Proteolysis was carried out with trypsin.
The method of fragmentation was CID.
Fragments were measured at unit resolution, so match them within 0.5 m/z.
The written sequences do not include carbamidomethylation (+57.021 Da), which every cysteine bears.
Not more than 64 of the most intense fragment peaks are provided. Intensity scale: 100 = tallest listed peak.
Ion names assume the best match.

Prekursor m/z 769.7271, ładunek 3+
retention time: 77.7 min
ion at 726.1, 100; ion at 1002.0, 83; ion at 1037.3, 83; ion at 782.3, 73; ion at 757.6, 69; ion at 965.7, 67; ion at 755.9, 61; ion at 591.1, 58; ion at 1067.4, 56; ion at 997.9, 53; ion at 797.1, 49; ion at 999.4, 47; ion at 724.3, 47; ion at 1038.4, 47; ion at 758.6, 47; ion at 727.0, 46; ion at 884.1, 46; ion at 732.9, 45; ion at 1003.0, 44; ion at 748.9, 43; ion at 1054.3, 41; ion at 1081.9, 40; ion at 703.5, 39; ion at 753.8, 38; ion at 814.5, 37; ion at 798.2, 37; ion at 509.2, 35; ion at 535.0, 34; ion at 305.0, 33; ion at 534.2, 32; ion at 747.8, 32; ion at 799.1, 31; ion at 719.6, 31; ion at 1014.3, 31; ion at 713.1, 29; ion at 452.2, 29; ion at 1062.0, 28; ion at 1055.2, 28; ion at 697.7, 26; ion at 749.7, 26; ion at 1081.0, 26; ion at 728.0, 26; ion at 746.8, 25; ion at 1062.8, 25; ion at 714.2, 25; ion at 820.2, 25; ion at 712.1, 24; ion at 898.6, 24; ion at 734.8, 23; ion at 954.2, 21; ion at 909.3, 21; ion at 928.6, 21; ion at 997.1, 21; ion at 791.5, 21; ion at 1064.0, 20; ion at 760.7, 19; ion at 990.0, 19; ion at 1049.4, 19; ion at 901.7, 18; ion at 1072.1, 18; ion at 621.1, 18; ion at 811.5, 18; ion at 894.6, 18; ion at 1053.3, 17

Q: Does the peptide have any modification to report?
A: No.

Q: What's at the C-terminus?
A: Lysine, i.e. K.

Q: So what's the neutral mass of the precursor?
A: 2306.159 Da, found by subtracting 1.00728 from the m/z and multiplying the difference by 3.

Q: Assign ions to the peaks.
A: 305.0 -> y3, 452.2 -> y4, 509.2 -> y5, 534.2 -> b11++, 591.1 -> b12++, 621.1 -> y12++, 712.1 -> b14++, 713.1 -> b8, 726.1 -> y7, 727.0 -> y7 13C, 746.8 -> b15-H2O++, 755.9 -> b15++, 791.5 -> b16++, 797.1 -> y8, 820.2 -> b17++, 884.1 -> y9, 928.6 -> b19++, 954.2 -> b10, 997.9 -> y20++, 1002.0 -> b20++, 1037.3 -> b21++, 1049.4 -> b11-H2O, 1062.0 -> y21++, 1067.4 -> b11, 1072.1 -> b22-H2O++, 1081.0 -> b22++

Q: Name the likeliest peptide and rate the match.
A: LAEGGTAIQLILDQSAGCGFASK
Probability correct: 0.99

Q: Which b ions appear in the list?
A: b8, b10, b11, b12, b14, b15, b16, b17, b19, b20, b21 and b22.

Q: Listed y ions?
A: y3, y4, y5, y7, y8, y9, y12, y20 and y21.